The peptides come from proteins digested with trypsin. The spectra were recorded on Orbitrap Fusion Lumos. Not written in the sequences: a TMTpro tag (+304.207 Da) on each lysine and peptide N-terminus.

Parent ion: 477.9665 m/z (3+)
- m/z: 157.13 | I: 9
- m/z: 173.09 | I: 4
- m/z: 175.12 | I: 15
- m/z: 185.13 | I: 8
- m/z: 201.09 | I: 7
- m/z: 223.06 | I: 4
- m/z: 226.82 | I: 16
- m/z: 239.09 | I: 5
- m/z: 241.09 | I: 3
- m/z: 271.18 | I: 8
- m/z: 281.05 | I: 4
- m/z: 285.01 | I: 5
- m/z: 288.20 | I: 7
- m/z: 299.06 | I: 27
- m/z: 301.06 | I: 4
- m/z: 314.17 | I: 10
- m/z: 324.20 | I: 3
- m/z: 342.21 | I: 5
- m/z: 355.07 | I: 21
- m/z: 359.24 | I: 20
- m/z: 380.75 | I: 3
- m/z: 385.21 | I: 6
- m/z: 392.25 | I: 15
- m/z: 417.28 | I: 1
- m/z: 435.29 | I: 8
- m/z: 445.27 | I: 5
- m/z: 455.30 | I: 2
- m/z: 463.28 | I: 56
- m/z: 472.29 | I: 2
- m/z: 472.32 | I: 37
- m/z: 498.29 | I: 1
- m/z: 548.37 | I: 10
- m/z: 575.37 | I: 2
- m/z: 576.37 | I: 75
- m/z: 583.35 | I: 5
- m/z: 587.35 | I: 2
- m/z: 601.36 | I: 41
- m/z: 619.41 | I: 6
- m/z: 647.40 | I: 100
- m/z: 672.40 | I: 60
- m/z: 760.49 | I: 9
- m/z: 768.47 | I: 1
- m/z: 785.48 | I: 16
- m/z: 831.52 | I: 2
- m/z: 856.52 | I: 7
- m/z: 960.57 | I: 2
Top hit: SALALAELAIR (prob. 0.99)
Chemical formula: C58[13C]7H115N15[15N]2O18
Calculated monoisotopic mass: 1430.8782 Da
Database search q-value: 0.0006
Specificity: one end was not made by the enzyme
Residues whose order the peaks leave open: none
Annotated peaks:
ion	m/z
y1	175.12
y2	288.20
y3	359.24
y4	472.32
y5	601.36
y6	672.40
y7	785.48
y8	856.52
b1	392.25
b2	463.28
b3	576.37
b4	647.40
b5	760.49
b6	831.52
b7	960.57
y2-NH3	271.18
y3-NH3	342.21
y4-NH3	455.30
y5-H2O	583.35
b2-H2O	445.27
a2	435.29
a3	548.37
a4	619.41
precursor-NH3³⁺	472.29
int(AL-CO)	157.13
int(AE-CO)	173.09
int(AL)	185.13
int(AE)	201.09
int(LAE)	314.17
int(ALAE)	385.21